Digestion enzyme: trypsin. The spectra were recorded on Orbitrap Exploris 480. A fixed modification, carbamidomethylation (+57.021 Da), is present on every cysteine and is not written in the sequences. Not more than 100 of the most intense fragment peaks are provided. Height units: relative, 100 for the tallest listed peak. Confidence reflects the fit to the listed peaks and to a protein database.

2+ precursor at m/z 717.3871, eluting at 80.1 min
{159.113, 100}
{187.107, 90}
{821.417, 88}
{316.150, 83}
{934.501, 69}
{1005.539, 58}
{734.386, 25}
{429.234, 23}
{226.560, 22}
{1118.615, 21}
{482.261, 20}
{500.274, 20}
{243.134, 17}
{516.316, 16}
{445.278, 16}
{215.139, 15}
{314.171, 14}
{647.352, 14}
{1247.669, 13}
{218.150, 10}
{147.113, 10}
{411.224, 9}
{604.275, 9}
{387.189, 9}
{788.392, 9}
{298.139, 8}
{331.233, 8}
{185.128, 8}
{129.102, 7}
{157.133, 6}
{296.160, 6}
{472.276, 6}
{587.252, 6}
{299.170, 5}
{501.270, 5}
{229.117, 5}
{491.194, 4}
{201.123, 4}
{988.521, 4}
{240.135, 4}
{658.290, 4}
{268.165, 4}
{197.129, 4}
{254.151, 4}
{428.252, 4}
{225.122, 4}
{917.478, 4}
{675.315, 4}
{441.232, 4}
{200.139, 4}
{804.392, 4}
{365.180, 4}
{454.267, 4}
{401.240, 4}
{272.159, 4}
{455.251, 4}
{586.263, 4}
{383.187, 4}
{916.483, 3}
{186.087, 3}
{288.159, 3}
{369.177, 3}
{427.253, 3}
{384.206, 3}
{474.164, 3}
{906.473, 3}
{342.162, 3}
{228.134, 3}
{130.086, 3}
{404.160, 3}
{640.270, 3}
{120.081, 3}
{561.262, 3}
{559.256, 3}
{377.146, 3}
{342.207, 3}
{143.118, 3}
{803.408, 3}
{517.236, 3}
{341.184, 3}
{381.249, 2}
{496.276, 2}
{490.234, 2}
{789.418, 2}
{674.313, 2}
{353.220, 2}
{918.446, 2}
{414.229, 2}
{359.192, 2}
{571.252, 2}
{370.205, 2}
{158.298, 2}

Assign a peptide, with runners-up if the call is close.
SVELAISSMANLAK
Estimated probability: 0.99

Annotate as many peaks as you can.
{"y1-18": 129.102, "y1-17": 130.086, "y1": 147.113, "internal-LA-28": 157.133, "a2": 159.113, "internal-LA": 185.128, "internal-AN": 186.087, "b2": 187.107, "y2-18": 200.139, "y2-17": 201.123, "internal-EL-28": 215.139, "y2": 218.150, "internal-EL-18": 225.122, "internal-NL": 228.134, "internal-VE": 229.117, "internal-EL": 243.134, "internal-AIS-18": 254.151, "internal-AIS": 272.159, "internal-ELA-18": 296.160, "b3-18": 298.139, "internal-ANL": 299.170, "internal-ELA": 314.171, "b3": 316.150, "y3": 331.233, "internal-AISS": 359.192, "internal-SSMA": 377.146, "a4": 401.240, "internal-SMAN": 404.160, "b4-18": 411.224, "internal-ELAI": 427.253, "y4-17": 428.252, "b4": 429.234, "y4": 445.278, "a5": 472.276, "b5-18": 482.261, "b5": 500.274, "y5": 516.316, "y6": 647.352, "y7": 734.386, "y8-18": 803.408, "y8-17": 804.392, "y8": 821.417, "y9-18": 916.483, "y9-17": 917.478, "y9": 934.501, "y10": 1005.539, "y11": 1118.615, "y12": 1247.669}

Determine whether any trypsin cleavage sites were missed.
The peptide contains none.